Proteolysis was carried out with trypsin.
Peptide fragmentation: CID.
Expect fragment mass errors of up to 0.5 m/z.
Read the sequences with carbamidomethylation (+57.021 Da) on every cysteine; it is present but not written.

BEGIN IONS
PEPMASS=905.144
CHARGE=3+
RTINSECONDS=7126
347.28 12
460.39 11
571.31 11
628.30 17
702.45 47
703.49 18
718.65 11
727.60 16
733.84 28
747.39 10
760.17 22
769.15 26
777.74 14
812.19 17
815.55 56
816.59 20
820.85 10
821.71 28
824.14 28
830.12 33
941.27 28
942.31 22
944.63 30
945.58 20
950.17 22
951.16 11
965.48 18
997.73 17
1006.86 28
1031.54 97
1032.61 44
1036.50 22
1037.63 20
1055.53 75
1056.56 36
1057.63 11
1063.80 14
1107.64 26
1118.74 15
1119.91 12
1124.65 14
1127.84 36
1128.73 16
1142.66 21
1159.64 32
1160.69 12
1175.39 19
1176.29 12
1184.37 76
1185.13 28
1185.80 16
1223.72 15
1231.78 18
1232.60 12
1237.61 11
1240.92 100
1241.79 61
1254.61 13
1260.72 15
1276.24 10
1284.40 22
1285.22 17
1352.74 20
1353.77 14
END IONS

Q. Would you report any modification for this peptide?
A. The answer is no.

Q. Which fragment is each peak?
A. y3 (347.28); y4 (460.39); y6 (702.45); y7 (815.55); y8 (944.63); y9 (1031.54); y10 (1159.64); y11 (1260.72); y15^2 (830.12); b10 (1055.53); b12 (1223.72); b13 (1352.74); b14^2 (727.60); b18^2 (950.17); b19^2 (1006.86); b20^2 (1063.80); b21^2 (1127.84); b22^2 (1184.37); b23^2 (1240.92); b24^2 (1284.40); y5-NH3 (571.31); y10-NH3 (1142.66); b21-H2O^2 (1118.74); b23-H2O^2 (1231.78); a11 (1124.65); y6 M+1 (703.49); y7 M+1 (816.59); y8 M+1 (945.58); y9 M+1 (1032.61); b10 M+1 (1056.56); y10 M+1 (1160.69); b13 M+1 (1353.77)

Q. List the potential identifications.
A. IGMTSTIHTLPAETTQSELNQILSK (very high)

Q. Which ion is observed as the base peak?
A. You are looking at b23^2 at m/z 1240.92, which corresponds to the first 23 residues (IGMTSTIHTLPAETTQSELNQIL), charge 2+.